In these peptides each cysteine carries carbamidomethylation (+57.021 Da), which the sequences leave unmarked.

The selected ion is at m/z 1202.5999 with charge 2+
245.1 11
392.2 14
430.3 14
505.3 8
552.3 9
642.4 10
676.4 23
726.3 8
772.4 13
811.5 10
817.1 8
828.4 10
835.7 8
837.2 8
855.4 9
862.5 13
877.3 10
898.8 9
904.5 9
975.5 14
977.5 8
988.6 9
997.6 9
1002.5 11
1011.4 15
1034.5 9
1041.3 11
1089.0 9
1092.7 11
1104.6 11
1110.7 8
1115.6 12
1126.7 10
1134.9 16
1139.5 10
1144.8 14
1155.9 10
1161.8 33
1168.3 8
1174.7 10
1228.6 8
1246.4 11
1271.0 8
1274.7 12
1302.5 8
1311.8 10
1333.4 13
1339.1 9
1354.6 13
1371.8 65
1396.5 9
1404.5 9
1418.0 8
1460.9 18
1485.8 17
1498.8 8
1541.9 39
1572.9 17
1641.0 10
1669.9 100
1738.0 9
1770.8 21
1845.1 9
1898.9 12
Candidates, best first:
1) MLFLETPSNPLGEIADMDALAR, 99%
Elemental formula: C105H170N26O34S2; Calculated mass: 2403.1814 Da; Share of listed intensity explained: 43%; Backbone bonds with an ion: 15 of 21; Measured neutral mass: 2403.185 Da; Order not fixed by the main ion series: M1-L2, A15-D16, M17-D18, A19-R22
Peak annotations: b2 (245.1), b3 (392.2), y4 (430.3), b4 (505.3), y6 (676.4), y16²⁺ (835.7), y8 (862.5), y9 (975.5), y10 (1104.6), y11 (1161.8), y12 (1274.7), y13 (1371.8), y14 (1485.8), y15 (1572.9), y16 (1669.9), y17 (1770.8)

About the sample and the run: Experimental condition: run type: fraction series; organism: Candidatus Nanohaloarchaeum antarcticus with Halorubrum lacusprofundi (enrichment co-culture); material: cells (whole cell protein extract); extract: SDS-PAGE gel slice, in-gel trypsin digest; fraction: gel slice below 52 kDa. Protease used: trypsin. Acquisition instrument: Orbitrap Fusion Lumos. MS2 resolution: low (0.5 m/z tolerance).